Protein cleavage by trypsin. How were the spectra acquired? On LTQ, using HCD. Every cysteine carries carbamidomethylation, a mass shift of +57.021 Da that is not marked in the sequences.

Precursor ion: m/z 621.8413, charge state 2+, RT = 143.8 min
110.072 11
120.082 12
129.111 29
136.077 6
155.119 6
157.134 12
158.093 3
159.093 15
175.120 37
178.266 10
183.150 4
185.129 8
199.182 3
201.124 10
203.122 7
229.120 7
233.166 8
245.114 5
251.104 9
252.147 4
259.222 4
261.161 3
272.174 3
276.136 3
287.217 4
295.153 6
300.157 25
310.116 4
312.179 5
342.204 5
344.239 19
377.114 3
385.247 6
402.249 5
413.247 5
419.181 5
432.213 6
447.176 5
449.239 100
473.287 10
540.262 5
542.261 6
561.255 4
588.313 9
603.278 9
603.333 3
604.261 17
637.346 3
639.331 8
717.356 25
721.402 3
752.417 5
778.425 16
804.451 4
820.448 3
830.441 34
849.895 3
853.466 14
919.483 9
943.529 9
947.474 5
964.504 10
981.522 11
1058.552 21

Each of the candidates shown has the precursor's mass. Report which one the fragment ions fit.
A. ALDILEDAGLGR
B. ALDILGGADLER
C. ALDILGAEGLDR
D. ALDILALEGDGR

Answer: A
Tally of matched b and y ions: 10 for A, 8 for B, 8 for C and 8 for D.

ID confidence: very strong
Fragment assignments: 157.134 a2; 158.093 y1-NH3; 175.120 y1; 185.129 b2; 300.157 b3; 342.204 internal LDI; 402.249 y4; 473.287 y5; 588.313 y6; 717.356 y7; 830.441 y8; 943.529 y9; 1058.552 y10